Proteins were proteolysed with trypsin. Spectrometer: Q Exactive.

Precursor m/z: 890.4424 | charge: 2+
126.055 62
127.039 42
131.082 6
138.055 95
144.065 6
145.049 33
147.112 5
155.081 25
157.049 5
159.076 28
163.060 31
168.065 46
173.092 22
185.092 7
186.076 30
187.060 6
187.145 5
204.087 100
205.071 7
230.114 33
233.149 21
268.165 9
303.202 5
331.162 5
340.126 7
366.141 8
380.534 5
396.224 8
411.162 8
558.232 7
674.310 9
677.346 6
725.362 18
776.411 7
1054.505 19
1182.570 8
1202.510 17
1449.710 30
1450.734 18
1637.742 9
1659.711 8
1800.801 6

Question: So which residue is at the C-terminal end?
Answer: Lysine (K)

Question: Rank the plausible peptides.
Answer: SAATPGLQYDVSESAGVK 99%

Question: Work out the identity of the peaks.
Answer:
ion	m/z
y1 +K	147.112
y3 +GV	303.202
y7	677.346
y8 +V	776.411
y10 +YD	1054.505
y11 +Q	1182.570
y14 +PGL	1449.710
y14++	725.362
b2 +SA	159.076
b3 +A	230.114
b4 +T	331.162
a2	131.082
internal PGL	268.165
internal PGLQ	396.224
internal PGLQYD	674.310

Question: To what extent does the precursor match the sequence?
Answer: m/z calculated: 890.4416. Resulting error: +0.9 ppm.